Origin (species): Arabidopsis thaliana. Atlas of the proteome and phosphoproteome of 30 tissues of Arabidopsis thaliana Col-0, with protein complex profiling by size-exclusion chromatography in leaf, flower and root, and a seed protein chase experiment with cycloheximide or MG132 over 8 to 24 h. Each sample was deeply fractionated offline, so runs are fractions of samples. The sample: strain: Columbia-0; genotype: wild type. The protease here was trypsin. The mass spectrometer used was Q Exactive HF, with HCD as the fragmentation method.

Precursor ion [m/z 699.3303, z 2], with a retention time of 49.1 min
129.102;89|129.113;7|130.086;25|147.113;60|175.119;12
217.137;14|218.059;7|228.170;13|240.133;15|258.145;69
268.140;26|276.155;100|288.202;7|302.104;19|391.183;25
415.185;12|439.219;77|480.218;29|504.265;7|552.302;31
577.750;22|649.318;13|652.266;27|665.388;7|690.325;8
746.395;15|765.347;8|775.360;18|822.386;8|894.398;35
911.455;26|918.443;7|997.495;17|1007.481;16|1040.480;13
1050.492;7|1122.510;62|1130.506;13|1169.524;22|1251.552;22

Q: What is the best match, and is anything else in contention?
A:
1. (pyro)-QRPDGDIEIDEK [0.99]

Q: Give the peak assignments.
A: {"129.102": "y1-18", "129.113": "imm. R", "130.086": "y1-17", "147.113": "y1", "258.145": "y2-18", "268.140": "b2", "276.155": "y2", "391.183": "y3", "415.185": "GDIE internal", "480.218": "b4", "504.265": "y4", "652.266": "b6", "690.325": "p-18^2", "746.395": "y6", "765.347": "b7", "894.398": "b8", "918.443": "y8", "1007.481": "b9", "1122.510": "b10", "1130.506": "y10", "1251.552": "b11"}